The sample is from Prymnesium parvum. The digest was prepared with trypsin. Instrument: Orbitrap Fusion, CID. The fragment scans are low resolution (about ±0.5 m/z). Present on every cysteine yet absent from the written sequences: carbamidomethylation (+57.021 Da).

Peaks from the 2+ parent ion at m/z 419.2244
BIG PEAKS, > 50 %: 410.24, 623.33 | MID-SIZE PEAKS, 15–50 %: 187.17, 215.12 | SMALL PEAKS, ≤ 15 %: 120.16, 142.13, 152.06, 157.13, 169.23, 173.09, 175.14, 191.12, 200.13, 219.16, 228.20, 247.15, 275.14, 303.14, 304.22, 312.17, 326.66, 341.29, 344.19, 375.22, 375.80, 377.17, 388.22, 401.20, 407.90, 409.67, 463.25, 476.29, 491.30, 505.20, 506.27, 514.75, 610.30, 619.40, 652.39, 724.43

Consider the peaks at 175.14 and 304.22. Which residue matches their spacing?
Observed 129.08, residue mass 129.04, matched to glutamate (E).

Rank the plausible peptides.
LTFTAER
Estimated confidence: 99%
Could also be: -

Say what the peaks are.
y1 at 175.14, y2 at 304.22, y3 at 375.22, y4 at 476.29, y5 at 623.33, y5++ at 312.17, y6 at 724.43, b2 at 215.12, b4 at 463.25, y1-H2O at 157.13, b3-H2O at 344.19, a2 at 187.17, parent-H2O++ at 410.24, imm. F at 120.16